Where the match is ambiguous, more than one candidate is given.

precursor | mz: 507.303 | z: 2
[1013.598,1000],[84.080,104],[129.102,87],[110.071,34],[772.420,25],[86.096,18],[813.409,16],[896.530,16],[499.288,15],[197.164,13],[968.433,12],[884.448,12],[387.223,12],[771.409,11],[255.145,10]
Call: KIQKEPTAV
ID confidence: 75%
Also possible: KLKQETPAV (10%)
More than one sequence is compatible with the scan.
Measured neutral mass: 1012.591 Da
Fragment assignments for the first candidate:
- 1013.598: prec
- 84.080: Imm-K-NH3
- 772.420: y7
- 86.096: Imm-L/I
- 896.530: b8
- 387.223: y4

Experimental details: Sample organism: Homo sapiens. Sample details: run type: fraction series; strain: SK-N-MC expressing HLA-A*02:01; material: cells; health: Ewing sarcoma; treatment: untreated; extract: HLA class I peptides (bb7.2 immunoprecipitation); fraction: 10. Was there a digestion step? No, the peptides were measured without protease treatment. The instrument used was Orbitrap Fusion.